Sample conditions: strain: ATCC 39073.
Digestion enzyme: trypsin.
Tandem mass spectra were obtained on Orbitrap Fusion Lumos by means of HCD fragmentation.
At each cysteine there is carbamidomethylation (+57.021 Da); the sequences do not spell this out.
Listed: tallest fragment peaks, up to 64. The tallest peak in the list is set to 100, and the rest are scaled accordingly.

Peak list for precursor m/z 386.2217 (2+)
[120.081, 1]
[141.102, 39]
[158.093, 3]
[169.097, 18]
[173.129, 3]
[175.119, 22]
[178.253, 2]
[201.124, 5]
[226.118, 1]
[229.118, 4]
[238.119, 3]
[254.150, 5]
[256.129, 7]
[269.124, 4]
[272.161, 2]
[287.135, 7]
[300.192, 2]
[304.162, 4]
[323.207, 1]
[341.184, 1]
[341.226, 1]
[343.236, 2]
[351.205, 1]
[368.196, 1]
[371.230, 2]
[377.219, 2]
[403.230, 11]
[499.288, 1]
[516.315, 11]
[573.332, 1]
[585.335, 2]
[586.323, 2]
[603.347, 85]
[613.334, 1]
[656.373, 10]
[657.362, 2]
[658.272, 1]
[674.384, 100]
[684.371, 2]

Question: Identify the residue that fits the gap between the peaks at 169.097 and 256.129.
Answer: They sit 87.032 apart, and that matches serine (S) (residue mass 87.032).

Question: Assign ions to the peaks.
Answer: a2 141.10 | y1-NH3 158.09 | b2 169.10 | int(SL-CO) 173.13 | y1 175.12 | int(SL) 201.12 | int(VE) 229.12 | b3-H2O 238.12 | int(ASL-H2O) 254.15 | b3 256.13 | int(ASL) 272.16 | y2-NH3 287.14 | int(SLV) 300.19 | y2 304.16 | b4-H2O 351.21 | int(ASLV) 371.23 | prec-H2O^2+ 377.22 | y3 403.23 | y4-NH3 499.29 | y4 516.32 | y5-H2O 585.34 | y5-NH3 586.32 | y5 603.35 | y6-H2O 656.37 | y6-NH3 657.36 | y6 674.38

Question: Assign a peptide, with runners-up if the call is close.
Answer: PASLVER (very high)

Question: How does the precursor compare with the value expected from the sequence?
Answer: Against the calculated m/z of 386.2216, the error is +0.3 ppm.